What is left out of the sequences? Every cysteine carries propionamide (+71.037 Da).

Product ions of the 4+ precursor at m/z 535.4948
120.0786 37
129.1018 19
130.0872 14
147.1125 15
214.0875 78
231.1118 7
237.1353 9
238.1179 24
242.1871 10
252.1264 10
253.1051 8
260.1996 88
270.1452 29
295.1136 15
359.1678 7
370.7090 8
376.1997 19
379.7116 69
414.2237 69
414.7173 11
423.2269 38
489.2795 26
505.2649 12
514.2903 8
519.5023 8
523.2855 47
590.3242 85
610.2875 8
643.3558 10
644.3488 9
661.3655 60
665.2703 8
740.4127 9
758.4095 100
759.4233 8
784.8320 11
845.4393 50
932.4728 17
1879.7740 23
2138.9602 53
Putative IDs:
1. FM[Oxidation]QASEDHM[Oxidation]KNHYLDLK, toss-up
Measured neutral mass: 2137.950 Da
Peaks accounted for: 120.0786 imm(F), 129.1018 y1-18, 130.0872 y1-17, 147.1125 y1, 231.1118 b2-64, 242.1871 y2-18, 260.1996 y2, 295.1136 b2, 1879.7740 b15, 2138.9602 precursor

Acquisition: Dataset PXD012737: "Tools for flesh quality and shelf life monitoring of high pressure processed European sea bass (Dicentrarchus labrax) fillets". The sample is from Dicentrarchus labrax. Experimental condition: run type: pooled QC. Protease: trypsin. Run on TripleTOF 5600.